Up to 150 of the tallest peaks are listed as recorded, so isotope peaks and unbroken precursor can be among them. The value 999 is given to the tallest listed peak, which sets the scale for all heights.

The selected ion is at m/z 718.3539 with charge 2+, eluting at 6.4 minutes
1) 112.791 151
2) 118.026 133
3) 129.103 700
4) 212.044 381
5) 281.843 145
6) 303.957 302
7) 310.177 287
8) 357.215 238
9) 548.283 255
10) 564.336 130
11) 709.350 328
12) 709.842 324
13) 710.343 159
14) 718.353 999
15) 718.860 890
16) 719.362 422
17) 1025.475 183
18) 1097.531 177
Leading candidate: KLDQC[+57.0215]KDHTYK 90%
PTMs: carbamidomethylation on C5
Chemical formula: C61H98N18O20S
Error: +0.5 ppm
Share of listed intensity explained: 77%
Cleavages seen: 4 of 10
Protein: Nebulin (Neb, A0A571BF58)
Protein positions: 726-736
Species: Mus musculus
Stretches of unproven order: K1-D3, Q4-D7, Y10-K11
Annotated peaks: 310.18 = y2, 548.28 = y4, 357.22 = b3, 1025.48 = b8, 129.10 = y1-H2O, 709.35 = prec-H2O++, 709.84 = prec-NH3++, 718.35 = prec++, 710.34 = prec-NH3++ iso1, 718.86 = prec++ iso1, 719.36 = prec++ iso2

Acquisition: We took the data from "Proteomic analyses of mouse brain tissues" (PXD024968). Sample: Mus musculus. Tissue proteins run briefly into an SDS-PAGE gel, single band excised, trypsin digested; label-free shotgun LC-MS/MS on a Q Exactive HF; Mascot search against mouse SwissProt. The protease here was trypsin. How were the spectra acquired? On Q Exactive HF, using HCD.